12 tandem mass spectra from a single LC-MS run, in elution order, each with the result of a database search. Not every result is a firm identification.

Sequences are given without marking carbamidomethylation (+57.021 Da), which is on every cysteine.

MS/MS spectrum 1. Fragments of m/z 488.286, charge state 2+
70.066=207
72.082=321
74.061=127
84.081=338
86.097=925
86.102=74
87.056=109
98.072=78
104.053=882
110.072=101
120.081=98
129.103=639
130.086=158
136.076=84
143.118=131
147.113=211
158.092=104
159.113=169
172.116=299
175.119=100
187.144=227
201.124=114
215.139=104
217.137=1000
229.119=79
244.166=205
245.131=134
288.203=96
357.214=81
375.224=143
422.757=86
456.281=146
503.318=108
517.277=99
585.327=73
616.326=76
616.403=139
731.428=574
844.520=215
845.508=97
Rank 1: MLDIKVEK
Match probability: 90%
Alternative assignments: n/a
Theoretical neutral mass: 974.5471 Da | Backbone bonds with an ion: 6 of 7
Fragment assignments:
y1+ 147.113
y3+ 375.224
y4+ 503.318
y5+ 616.403
y6+ 731.428
y7+ 844.520
y7++ 422.757
b2+ 245.131
y1-H2O+ 129.103
y1-NH3+ 130.086
y3-H2O+ 357.214
a2+ 217.137
int. LD-CO 201.124
int. LD 229.119
int. DIKV 456.281
imm(V) 72.082
imm(K-NH3) 84.081
imm(L/I) 86.097
imm(M) 104.053

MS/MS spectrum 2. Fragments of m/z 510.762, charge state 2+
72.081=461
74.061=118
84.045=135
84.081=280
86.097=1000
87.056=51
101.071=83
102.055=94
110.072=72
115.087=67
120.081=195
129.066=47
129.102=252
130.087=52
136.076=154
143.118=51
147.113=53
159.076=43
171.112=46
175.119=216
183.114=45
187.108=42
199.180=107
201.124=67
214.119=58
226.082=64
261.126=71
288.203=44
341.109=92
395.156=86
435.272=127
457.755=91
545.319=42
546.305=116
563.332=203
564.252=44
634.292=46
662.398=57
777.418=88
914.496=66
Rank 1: ENDVQFIR
Match probability: 99%
Alternative assignments: n/a
Theoretical neutral mass: 1019.5036 Da | Backbone bonds with an ion: 6 of 7
Fragment assignments:
y1+ 175.119
y2+ 288.203
y3+ 435.272
y4+ 563.332
y5+ 662.398
y6+ 777.418
y4-H2O+ 545.319
y4-NH3+ 546.305
b2-H2O+ 226.082
b3-H2O+ 341.109
a1+ 102.055
imm(V) 72.081
imm(E-H2O) 84.045
imm(L/I) 86.097
imm(N) 87.056
imm(Q) 101.071
imm(F) 120.081

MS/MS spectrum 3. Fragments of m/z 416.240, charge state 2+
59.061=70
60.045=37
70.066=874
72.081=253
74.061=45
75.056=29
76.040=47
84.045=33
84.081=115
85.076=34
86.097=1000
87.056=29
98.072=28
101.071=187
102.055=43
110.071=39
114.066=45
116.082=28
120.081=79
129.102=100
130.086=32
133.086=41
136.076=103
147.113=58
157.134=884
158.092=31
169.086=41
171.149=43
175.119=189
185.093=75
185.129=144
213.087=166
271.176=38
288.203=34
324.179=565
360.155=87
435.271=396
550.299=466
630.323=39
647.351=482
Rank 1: AIPDFIR
Match probability: 95%
Alternative assignments: n/a
Theoretical neutral mass: 830.4650 Da | Backbone bonds with an ion: 5 of 6
Fragment assignments:
y1+ 175.119
y2+ 288.203
y3+ 435.271
y4+ 550.299
y5+ 647.351
y5++ 324.179
b2+ 185.129
y1-NH3+ 158.092
y2-NH3+ 271.176
y5-NH3+ 630.323
a2+ 157.134
int. PD-CO 185.093
int. PD 213.087
int. PDF 360.155
imm(P) 70.066
imm(L/I) 86.097
imm(F) 120.081

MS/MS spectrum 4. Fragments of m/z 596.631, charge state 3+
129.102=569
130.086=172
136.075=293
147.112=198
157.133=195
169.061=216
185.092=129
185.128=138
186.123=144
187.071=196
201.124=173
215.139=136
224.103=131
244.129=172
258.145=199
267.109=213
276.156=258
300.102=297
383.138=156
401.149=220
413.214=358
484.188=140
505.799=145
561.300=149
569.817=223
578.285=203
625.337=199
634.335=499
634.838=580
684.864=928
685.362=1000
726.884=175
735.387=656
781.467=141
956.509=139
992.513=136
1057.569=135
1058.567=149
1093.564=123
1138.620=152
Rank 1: none found

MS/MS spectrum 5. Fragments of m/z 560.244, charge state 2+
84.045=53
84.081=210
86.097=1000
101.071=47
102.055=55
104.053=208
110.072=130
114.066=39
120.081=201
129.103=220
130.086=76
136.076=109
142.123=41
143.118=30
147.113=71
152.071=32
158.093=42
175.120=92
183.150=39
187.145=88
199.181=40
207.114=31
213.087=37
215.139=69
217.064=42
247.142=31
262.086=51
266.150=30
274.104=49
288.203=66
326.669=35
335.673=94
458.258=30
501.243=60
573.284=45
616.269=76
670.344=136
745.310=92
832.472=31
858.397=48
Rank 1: M[Oxidation]NLYEDYR
Match probability: 35%
Alternative assignments: n/a
Fragment assignments:
y1+ 175.120
y5+ 745.310
y6+ 858.397
b2+ 262.086
y1-NH3+ 158.093
imm(E-H2O) 84.045
imm(L/I) 86.097
imm(E) 102.055
imm(M) 104.053
imm(Y) 136.076

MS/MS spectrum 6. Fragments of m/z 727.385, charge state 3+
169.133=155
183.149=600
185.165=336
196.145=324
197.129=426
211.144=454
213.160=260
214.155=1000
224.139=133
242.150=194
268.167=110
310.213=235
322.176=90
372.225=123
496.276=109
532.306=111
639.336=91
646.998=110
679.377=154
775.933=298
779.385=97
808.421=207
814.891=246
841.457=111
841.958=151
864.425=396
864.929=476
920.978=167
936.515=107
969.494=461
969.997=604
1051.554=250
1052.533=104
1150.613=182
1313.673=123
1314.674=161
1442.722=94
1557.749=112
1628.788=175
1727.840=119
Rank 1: none found

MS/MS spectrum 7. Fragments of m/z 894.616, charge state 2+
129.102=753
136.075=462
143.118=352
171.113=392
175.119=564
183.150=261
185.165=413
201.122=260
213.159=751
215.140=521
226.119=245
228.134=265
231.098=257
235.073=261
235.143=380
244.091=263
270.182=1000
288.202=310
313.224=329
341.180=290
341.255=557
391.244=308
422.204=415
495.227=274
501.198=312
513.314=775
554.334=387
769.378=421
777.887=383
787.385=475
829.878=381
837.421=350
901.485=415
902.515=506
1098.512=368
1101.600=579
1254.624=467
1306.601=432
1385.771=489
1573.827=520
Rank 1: not identified

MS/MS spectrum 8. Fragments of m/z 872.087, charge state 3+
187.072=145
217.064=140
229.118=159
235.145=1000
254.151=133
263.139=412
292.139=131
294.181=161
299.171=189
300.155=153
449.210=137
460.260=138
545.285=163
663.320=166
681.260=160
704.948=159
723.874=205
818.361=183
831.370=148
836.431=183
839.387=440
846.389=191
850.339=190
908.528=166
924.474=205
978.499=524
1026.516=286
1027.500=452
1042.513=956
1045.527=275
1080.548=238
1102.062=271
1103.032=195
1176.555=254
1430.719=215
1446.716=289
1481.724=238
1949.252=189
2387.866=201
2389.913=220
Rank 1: YVEGLSVMMGTPGHIPVYNQM[Oxidation]FK
Match probability: 85%
Alternative assignments: n/a
Theoretical neutral mass: 2613.2430 Da | Backbone bonds with an ion: 6 of 22
Fragment assignments:
y2+ 294.181
y6+ 846.389
y8+ 1042.513
y12+ 1446.716
y12++ 723.874
y21++ 1176.555
b2+ 263.139
b4+ 449.210
y20-H2O++ 1103.032
a2+ 235.145
int. PGH 292.139
int. EGL 300.155

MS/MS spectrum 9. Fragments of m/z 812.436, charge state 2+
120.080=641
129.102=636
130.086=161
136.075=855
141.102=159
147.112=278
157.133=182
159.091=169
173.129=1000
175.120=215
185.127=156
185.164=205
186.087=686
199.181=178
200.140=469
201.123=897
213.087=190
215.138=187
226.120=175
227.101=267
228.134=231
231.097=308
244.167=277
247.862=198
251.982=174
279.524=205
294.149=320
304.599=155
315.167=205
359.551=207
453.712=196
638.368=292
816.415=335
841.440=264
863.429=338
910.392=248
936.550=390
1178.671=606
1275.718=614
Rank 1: ANYPELSFELVTLK
Match probability: 85%
Alternative assignments: n/a
Theoretical neutral mass: 1622.8556 Da | Backbone bonds with an ion: 5 of 13
Fragment assignments:
y1+ 147.112
y8+ 936.550
y10+ 1178.671
y11+ 1275.718
y11++ 638.368
b2+ 186.087
y1-H2O+ 129.102
y1-NH3+ 130.086
imm(F) 120.080
imm(Y) 136.075

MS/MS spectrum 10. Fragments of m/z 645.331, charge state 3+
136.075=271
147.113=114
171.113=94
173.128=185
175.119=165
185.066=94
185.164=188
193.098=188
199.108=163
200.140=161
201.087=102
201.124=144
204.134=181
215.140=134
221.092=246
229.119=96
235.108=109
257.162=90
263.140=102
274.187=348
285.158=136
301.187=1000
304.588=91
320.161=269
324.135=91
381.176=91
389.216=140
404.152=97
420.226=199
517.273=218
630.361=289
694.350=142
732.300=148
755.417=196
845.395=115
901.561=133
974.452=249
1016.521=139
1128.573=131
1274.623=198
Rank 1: GGIGYVLEENFGFHIPGK
Match probability: 90%
Alternative assignments: n/a
Theoretical neutral mass: 1932.9734 Da | Backbone bonds with an ion: 8 of 17
Fragment assignments:
y1+ 147.113
y2+ 204.134
y3+ 301.187
y7+ 755.417
y9+ 1016.521
y11+ 1274.623
y12++ 694.350
b4+ 285.158
a3+ 200.140
a4+ 257.162
int. GYV 320.161
imm(Y) 136.075

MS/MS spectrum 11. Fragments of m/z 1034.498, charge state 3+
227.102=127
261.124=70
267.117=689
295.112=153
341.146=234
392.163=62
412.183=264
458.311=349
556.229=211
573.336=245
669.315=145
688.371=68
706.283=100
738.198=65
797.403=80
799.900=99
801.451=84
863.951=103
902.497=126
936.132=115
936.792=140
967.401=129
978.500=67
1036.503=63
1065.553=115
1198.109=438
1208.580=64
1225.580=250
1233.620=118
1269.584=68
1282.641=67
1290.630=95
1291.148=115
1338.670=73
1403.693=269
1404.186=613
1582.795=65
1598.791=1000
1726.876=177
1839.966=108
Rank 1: no confident match

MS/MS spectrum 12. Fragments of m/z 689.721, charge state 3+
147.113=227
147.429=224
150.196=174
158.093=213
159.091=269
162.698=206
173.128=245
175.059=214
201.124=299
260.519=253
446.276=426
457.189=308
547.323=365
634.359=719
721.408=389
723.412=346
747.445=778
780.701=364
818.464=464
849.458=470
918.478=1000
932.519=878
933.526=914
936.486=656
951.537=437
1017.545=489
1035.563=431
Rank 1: no reliable match

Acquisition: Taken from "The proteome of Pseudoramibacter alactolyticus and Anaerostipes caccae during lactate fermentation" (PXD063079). Organisms in this study: Anaerostipes caccae and Pseudoramibacter alactolyticus. Proteomics of the chain-elongating bacteria Pseudoramibacter alactolyticus and Anaerostipes caccae grown on lactate with added acetate. For P. alactolyticus, the effect of leaving out acetate on the soluble proteome was also tested by comparing cultures grown on lactate with and without acetate. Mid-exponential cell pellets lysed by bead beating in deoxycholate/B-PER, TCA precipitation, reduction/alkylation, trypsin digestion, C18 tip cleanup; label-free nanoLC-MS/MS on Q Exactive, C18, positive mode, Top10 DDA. Conditions of this sample: material: cells; time: mid-exponential phase. The proteins underwent trypsin digestion. Spectra were acquired by HCD fragmentation; the instrument was Q Exactive.